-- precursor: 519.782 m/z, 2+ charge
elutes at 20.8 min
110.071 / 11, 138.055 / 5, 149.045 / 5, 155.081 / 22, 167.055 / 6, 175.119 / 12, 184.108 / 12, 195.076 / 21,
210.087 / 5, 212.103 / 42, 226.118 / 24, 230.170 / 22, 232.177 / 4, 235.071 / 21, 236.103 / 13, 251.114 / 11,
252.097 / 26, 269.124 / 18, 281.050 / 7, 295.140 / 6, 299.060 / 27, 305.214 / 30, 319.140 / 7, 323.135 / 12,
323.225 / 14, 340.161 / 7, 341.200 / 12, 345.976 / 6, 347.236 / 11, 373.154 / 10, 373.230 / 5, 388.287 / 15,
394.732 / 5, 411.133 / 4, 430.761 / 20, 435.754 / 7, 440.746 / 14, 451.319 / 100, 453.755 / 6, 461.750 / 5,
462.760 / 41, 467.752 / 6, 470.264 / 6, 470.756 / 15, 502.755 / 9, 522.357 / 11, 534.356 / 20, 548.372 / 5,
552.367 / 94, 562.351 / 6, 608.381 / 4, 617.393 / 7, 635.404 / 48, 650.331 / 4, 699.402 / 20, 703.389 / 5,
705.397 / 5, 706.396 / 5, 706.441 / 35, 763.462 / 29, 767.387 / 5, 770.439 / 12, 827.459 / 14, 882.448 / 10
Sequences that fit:
1. NPGAM(+15.99)TK(+304.21): 99%
PTMs: oxidation on M5 and a TMTpro tag on K7 | Formula: C37[13C]7H76N10[15N]2O14S | Matched intensity: 66% | Backbone bonds with an ion: 6 of 6 | Protein: [F-actin]-monooxygenase MICAL1 (Mical1, Q8VDP3) | Residues: 886-892 | Measured neutral mass: 1037.549 Da | Residues whose order the peaks leave open: none
Explained peaks: 155.081 int(PG), 184.108 a2, 195.076 b2-NH3, 212.103 b2, 226.118 int(PGA), 251.114 b3-H2O, 252.097 b3-NH3, 269.124 b3, 305.214 cleaved tag, 323.135 b4-NH3, 340.161 b4, 373.154 int(PGAM(+15.99)), 430.761 y6-CH4SO 2+, 451.319 y1, 453.755 y6-H2O 2+, 462.760 y6 2+, 534.356 y2-H2O, 552.367 y2, 635.404 y3-CH4SO, 699.402 y3, 706.441 y4-CH4SO, 763.462 y5-CH4SO, 770.439 y4, 827.459 y5

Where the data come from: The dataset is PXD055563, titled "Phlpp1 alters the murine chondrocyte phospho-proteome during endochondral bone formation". Taxon: Mus musculus. The sample: material: chondrocytes; extract: total protein (unenriched); fraction: 03. The digest was prepared with trypsin. For these measurements the instrument was Orbitrap Fusion Lumos.